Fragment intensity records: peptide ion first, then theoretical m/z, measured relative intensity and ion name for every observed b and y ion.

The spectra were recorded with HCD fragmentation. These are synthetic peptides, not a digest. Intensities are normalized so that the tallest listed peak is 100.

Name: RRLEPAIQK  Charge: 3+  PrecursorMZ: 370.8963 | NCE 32
147.113/15% y1
157.108/2% b2 2+
213.650/1% b3 2+
275.171/3% y2
278.172/24% b4 2+
278.676/7% y5 2+
326.698/17% b5 2+
362.217/100% b6 2+
388.255/2% y3
418.759/30% b7 2+
426.294/2% b3
459.293/2% y4
482.788/11% b8 2+
555.336/6% b4
556.345/3% y5
652.389/2% b5
723.426/25% b6
836.510/3% b7

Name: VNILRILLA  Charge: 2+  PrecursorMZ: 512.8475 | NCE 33
203.139/45% y2
214.119/100% b2
298.698/19% b5 2+
316.223/3% y3
327.203/15% b3
355.240/19% b6 2+
411.782/5% b7 2+
585.408/27% y5
596.388/30% b5
698.492/84% y6
709.472/59% b6
811.576/99% y7
822.556/96% b7
925.619/57% y8
935.640/10% b8

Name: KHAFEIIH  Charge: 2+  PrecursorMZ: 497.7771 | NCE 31
156.077/100% y1
266.161/6% b2
269.161/14% y2
337.198/3% b3
382.245/2% y3
433.730/50% y7 2+
613.309/3% b5
658.356/9% y5
726.393/8% b6
729.393/18% y6
839.477/11% b7
866.452/7% y7

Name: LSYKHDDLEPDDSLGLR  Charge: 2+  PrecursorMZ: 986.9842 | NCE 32
175.119/20% y1
201.123/6% b2
288.203/3% y2
345.224/7% y3
364.187/2% b3
458.309/4% y4
492.282/5% b4
545.341/64% y5
629.341/3% b5
660.367/41% y6
714.818/2% b12 2+
741.347/38% y13 2+
744.367/14% b6
775.394/3% y7
805.394/17% y14 2+
859.394/14% b7
872.447/100% y8
886.926/10% y15 2+
930.442/8% y16 2+
972.479/8% b8
1001.490/27% y9
1101.521/17% b9
1114.574/37% y10
1229.601/37% y11
1313.601/3% b11
1344.628/57% y12
1428.628/3% b12
1481.687/58% y13
1609.782/2% y14